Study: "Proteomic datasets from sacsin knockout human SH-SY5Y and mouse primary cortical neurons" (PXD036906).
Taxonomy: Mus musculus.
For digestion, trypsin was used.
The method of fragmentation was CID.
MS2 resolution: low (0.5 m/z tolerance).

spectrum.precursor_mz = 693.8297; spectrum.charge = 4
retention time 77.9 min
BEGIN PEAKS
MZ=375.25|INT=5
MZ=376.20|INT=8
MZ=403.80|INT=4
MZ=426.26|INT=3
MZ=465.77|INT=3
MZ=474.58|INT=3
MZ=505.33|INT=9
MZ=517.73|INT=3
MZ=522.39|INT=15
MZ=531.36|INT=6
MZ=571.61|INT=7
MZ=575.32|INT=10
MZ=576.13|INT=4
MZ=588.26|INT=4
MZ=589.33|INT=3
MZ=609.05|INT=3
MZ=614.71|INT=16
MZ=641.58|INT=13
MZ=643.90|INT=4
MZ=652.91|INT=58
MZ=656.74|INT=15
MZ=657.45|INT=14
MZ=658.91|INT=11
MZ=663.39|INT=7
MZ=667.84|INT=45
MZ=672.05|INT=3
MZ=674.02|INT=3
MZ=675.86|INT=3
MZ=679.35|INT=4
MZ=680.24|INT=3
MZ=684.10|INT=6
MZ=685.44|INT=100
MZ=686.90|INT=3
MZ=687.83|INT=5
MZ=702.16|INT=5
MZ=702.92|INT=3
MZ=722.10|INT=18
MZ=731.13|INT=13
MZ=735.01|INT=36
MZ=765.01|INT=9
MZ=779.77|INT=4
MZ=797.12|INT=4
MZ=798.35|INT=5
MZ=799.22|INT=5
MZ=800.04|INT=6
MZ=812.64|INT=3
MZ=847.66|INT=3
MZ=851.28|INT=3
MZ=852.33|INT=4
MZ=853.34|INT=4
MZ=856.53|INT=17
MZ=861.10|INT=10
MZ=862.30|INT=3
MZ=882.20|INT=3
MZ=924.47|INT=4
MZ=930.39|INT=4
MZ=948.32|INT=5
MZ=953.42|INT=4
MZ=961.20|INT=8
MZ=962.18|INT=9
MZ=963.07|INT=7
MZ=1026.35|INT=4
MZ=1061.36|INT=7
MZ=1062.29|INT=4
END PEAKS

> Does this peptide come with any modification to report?
The answer is yes: a TMT 6/10/11-plex tag on the N-terminus, carbamidomethylation on C18 and a TMT 6/10/11-plex tag on K20.

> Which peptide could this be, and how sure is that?
[+229.1629]-EDEEESLNEVGYDDIGGC[+57.0215]RK[+229.1629] (0.99)

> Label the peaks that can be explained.
* 685.44 = y10 2+
* 652.91 = b9 2+
* 735.01 = y11 2+
* 856.53 = y13 2+
* 656.74 = y9 2+
* 731.13 = b11 2+ or y4-H2O
* 575.32 = y8 2+ or a3
* 861.10 = b5 or b13-H2O 2+
* 376.20 = y1
* 1061.36 = b7
* 948.32 = b6
* 1062.29 = b7 13C